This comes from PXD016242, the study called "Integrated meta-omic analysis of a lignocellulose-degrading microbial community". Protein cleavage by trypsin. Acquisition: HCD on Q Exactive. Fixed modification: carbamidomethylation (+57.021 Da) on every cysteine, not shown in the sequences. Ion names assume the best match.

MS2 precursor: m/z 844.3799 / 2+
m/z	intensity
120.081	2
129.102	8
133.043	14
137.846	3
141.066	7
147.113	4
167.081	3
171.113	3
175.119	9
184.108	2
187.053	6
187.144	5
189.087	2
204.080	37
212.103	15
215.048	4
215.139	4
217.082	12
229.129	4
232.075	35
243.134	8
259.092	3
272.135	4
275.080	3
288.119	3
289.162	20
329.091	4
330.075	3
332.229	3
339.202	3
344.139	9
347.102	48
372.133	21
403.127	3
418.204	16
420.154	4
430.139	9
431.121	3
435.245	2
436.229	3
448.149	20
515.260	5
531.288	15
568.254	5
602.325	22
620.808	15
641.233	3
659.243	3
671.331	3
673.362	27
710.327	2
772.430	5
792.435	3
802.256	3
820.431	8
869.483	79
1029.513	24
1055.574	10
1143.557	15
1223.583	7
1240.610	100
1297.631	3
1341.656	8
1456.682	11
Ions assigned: 175.12 y1, 289.16 y2, 418.20 y3, 531.29 y4, 602.33 y5, 673.36 y6, 772.43 y7, 869.48 y8, 435.25 y8^2+, 1029.51 y9, 515.26 y9^2+, 1143.56 y10, 1240.61 y11, 620.81 y11^2+, 1341.66 y12, 671.33 y12^2+, 1456.68 y13, 232.08 b2, 347.10 b3, 448.15 b4, 659.24 b6, 272.14 y2-NH3, 1223.58 y11-NH3, 329.09 b3-H2O, 430.14 b4-H2O, 641.23 b6-H2O, 802.26 b7-NH3, 133.04 a1, 204.08 a2, 420.15 a4, 171.11 int. VA, 184.11 int. PN-CO, 189.09 int. DT-CO, 212.10 int. PN, 215.14 int. IE-CO, 217.08 int. DT, 243.13 int. IE, 275.08 int. NC, 288.12 int. ADT, 339.20 int. PVAA, 372.13 int. PNC, 568.25 int. PNCPV
Ranked matches:
  CADTPNCPVAAIENR	99%
Monoisotopic mass: 1686.7454 Da | Mass error: -0.1 ppm | Bonds covered: 13 of 14 | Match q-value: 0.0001 | Residues whose order the peaks leave open: C1-A2